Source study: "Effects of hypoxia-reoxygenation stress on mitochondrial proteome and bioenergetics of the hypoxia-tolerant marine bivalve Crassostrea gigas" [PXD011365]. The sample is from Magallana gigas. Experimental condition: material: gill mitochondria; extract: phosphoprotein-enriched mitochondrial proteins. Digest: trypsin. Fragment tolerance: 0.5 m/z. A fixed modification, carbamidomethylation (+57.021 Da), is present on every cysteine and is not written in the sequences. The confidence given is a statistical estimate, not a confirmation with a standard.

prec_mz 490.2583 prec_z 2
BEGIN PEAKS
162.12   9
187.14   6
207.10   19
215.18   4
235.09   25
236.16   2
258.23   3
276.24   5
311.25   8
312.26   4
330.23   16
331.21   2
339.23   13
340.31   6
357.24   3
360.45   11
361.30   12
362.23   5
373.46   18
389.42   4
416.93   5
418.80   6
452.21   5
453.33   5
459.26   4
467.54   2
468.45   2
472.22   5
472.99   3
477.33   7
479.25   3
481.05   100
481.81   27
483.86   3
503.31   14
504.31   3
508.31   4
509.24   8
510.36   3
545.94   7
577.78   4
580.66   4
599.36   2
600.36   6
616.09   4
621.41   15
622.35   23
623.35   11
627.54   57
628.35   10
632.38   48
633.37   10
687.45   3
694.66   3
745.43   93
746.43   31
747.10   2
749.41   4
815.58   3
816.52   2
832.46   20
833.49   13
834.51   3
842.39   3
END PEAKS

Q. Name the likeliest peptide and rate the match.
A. {"FSIENIEK": 0.99}

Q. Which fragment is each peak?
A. 207.10 [a2+] | 235.09 [b2+] | 258.23 [y2-H2O+] | 276.24 [y2+] | 330.23 [b3-H2O+] | 373.46 [y6++] | 459.26 [b4-H2O+] | 477.33 [b4+] | 481.05 [prec-H2O++] | 503.31 [y4+] | 504.31 [y4+ iso1] | 632.38 [y5+] | 633.37 [y5+ iso1] | 687.45 [b6-NH3+] | 745.43 [y6+] | 746.43 [y6+ iso1] | 832.46 [y7+]